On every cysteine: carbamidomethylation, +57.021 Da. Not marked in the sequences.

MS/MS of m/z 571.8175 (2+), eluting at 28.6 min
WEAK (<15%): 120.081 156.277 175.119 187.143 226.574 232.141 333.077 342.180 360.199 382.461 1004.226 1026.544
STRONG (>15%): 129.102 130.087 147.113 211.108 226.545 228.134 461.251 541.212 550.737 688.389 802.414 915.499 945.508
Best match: VQINNITQGR
Certainty: 99%
Molecular formula: C47H83N17O16
Error: +0.1 ppm
Explained intensity: 45%
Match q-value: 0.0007
Neutral mass: 1141.620 Da
Order taken from the database: V1-Q2, N4-I6
Peak assignments:
mz,ion
175.119,y1
211.108,b2-NH3
228.134,b2
232.141,y2
342.180,INN internal
360.199,y3
461.251,y4
802.414,y7
915.499,y8

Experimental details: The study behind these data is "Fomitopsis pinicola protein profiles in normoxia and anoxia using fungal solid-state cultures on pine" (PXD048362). Sample source (organism): Fomitopsis pinicola. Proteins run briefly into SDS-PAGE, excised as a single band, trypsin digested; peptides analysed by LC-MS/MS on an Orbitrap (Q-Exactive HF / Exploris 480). Proteins were subjected to digestion with trypsin. Measured on Orbitrap Exploris 480.